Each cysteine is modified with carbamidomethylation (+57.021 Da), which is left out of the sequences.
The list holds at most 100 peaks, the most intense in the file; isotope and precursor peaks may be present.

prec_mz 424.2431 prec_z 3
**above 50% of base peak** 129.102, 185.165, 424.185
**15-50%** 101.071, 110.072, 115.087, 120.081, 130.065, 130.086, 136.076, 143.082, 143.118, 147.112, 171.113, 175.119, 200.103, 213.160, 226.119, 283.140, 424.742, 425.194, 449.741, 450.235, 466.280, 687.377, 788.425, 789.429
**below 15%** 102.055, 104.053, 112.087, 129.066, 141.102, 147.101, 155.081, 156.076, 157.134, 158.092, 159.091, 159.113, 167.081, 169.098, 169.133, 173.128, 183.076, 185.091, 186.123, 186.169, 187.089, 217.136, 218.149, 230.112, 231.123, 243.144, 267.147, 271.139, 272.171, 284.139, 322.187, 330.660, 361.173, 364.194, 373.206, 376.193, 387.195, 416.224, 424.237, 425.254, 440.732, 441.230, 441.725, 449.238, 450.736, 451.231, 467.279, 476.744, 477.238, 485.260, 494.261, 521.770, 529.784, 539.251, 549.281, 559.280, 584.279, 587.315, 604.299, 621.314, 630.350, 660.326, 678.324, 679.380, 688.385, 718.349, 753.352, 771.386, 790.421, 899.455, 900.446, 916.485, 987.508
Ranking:
1) LVAAQTGTRPEK	very strong
PTMs: none
Chemical formula: C54H95N17O18
Monoisotopic mass: 1269.7041 Da
Precursor mass error: +2.6 ppm
Backbone bonds with an ion: 8 of 11
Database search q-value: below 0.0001
Fragment annotation: 101.071 [imm. Q], 102.055 [imm. E], 112.087 [imm. R-NH3], 129.102 [y1-H2O+], 130.065 [y2-NH3++], 130.086 [y1-NH3+], 147.112 [y1+], 185.165 [a2+], 186.169 [a2+ iso1], 213.160 [b2+], 271.139 [int(AAQ)], 373.206 [y3+], 416.224 [int(TGTR)], 449.741 [y8-H2O++], 450.235 [y8-NH3++], 450.736 [y8-NH3++ iso1], 485.260 [y9-H2O++], 494.261 [y9++], 529.784 [y10++], 630.350 [y5+], 687.377 [y6+], 688.385 [y6+ iso1], 771.386 [y7-NH3+], 788.425 [y7+], 789.429 [y7+ iso1], 899.455 [y8-NH3+], 916.485 [y8+], 987.508 [y9+]

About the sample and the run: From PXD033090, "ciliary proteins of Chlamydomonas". Organism: Chlamydomonas reinhardtii. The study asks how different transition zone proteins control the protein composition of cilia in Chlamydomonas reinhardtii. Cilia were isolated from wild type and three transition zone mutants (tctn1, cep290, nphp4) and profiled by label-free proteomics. Experimental condition: strain: 21gr (CC-1690, mt+); genotype: wild type; material: cilia. The peptides result from digestion with trypsin. Spectra from Q Exactive HF, fragmentation method HCD.